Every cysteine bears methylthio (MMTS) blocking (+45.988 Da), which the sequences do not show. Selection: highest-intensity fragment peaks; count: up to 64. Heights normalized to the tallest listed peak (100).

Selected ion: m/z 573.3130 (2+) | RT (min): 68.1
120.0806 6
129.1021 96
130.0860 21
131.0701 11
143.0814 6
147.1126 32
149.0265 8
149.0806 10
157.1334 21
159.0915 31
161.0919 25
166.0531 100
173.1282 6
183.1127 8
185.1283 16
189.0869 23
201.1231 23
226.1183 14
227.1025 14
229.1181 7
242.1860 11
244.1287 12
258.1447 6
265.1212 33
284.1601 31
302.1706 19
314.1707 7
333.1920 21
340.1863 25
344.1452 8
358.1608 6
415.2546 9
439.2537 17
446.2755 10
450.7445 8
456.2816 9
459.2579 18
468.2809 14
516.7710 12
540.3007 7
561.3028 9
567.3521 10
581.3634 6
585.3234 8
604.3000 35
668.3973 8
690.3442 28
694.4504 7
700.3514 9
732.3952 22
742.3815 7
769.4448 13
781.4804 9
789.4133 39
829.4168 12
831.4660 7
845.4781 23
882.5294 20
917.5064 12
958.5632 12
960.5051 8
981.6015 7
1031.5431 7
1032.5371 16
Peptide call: LDKVEDLWK
Confidence in the match: 99%
Modifications: none; Error: -1.2 ppm; Intensity explained: 45%; Cleavages seen: 8 of 8; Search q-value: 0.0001; Protein: Nop domain-containing protein (AXG93_3105s1200, A0A176WKQ4); Protein's organism: Marchantia polymorpha
Interpreted peaks: y1-H2O at 129.1021, y1-NH3 at 130.0860, y1 at 147.1126, immonium W at 159.0915, a2 at 201.1231, b2 at 229.1181, b5-H2O++ at 284.1601, y2 at 333.1920, b3-NH3 at 340.1863, int(VED) at 344.1452, int(EDL) at 358.1608, b4-NH3 at 439.2537, y3 at 446.2755, y7-NH3++ at 450.7445, b4 at 456.2816, y7++ at 459.2579, y8++ at 516.7710, y4 at 561.3028, b5 at 585.3234, y5 at 690.3442, b6 at 700.3514, y6 at 789.4133, y7 at 917.5064, y8 at 1032.5371
Apparently also in the isolation window: TSILKPEIVM[+15.9949]/2 at m/z 573.83, with y1 at 166.0531, b2 at 189.0869, y2 at 265.1212, b3 at 302.1706, b4 at 415.2546, y5 at 604.3000, y6 at 732.3952, b7 at 769.4448, y7 at 845.4781, b8 at 882.5294, y8 at 958.5632, b9 at 981.6015

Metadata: The biological source of the sample is Marchantia polymorpha. Protein digestion was performed with trypsin. These are HCD spectra acquired on Orbitrap Exploris 480.